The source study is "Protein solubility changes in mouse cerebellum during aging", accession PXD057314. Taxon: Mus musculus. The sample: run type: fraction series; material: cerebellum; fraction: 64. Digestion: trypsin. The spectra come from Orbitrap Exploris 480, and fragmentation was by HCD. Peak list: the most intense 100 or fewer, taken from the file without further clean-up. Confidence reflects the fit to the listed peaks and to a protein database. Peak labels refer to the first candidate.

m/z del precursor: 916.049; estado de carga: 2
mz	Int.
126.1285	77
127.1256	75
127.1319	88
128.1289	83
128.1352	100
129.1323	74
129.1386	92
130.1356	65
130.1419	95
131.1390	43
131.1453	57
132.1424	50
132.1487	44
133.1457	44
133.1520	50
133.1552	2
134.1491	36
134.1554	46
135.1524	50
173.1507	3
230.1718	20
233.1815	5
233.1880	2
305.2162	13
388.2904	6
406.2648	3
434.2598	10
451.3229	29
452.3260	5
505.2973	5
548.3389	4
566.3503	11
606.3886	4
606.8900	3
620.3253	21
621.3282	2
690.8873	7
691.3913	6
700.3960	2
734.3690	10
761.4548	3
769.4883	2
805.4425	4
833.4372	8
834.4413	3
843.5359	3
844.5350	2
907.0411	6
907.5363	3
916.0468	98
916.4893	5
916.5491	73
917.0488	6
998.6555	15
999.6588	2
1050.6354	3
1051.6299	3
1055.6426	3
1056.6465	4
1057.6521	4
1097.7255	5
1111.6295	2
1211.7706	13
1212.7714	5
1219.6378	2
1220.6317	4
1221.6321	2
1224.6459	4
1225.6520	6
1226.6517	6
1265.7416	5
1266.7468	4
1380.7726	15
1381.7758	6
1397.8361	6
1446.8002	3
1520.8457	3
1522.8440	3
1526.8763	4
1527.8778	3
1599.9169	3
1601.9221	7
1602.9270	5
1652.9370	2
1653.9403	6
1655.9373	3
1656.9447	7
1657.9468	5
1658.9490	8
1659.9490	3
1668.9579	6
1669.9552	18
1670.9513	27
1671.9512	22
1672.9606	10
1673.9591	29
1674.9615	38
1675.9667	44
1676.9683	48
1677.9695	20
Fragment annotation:
m/z 451.3229: y1
m/z 566.3503: y2
m/z 998.6555: y3
m/z 1097.7255: y4
m/z 1211.7706: y5
m/z 606.3886: y5²⁺
m/z 1397.8361: y7
m/z 434.2598: b1
m/z 505.2973: b2
m/z 620.3253: b3
m/z 734.3690: b4
m/z 833.4372: b5
m/z 1265.7416: b6
m/z 1380.7726: b7
m/z 690.8873: b7²⁺
m/z 548.3389: y2-H2O
m/z 406.2648: a1
m/z 805.4425: a5
m/z 907.0411: precursor-H2O²⁺
m/z 916.0468: precursor²⁺
m/z 761.4548: internal DNVK[+304.2071]
m/z 305.2162: whole tag
m/z 126.1285: reporter
m/z 127.1256: reporter
m/z 127.1319: reporter
m/z 128.1289: reporter
m/z 128.1352: reporter
m/z 129.1323: reporter
m/z 129.1386: reporter
m/z 130.1356: reporter
m/z 130.1419: reporter
m/z 131.1390: reporter
m/z 131.1453: reporter
m/z 132.1424: reporter
m/z 132.1487: reporter
m/z 133.1457: reporter
m/z 133.1520: reporter
m/z 133.1552: reporter
m/z 134.1491: reporter
m/z 134.1554: reporter
m/z 135.1524: reporter
m/z 452.3260: y1 M+1
m/z 606.8900: y5²⁺ M+1
m/z 621.3282: b3 M+1
m/z 691.3913: b7²⁺ M+1
m/z 834.4413: b5 M+1
m/z 907.5363: precursor-H2O²⁺ M+1
m/z 916.5491: precursor²⁺ M+1
m/z 917.0488: precursor²⁺ M+2
m/z 999.6588: y3 M+1
m/z 1212.7714: y5 M+1
m/z 1266.7468: b6 M+1
m/z 1381.7758: b7 M+1
Candidate: [+304.2071]-EADNVK[+304.2071]DK[+304.2071] (prob. 99%)
Mods: a TMTpro tag on the N-terminus, a TMTpro tag on K6 and a TMTpro tag on K8
Formula: C61[13C]21H138N14[15N]6O25
Bond coverage: 7 of 7
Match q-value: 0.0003
Order taken from the database: none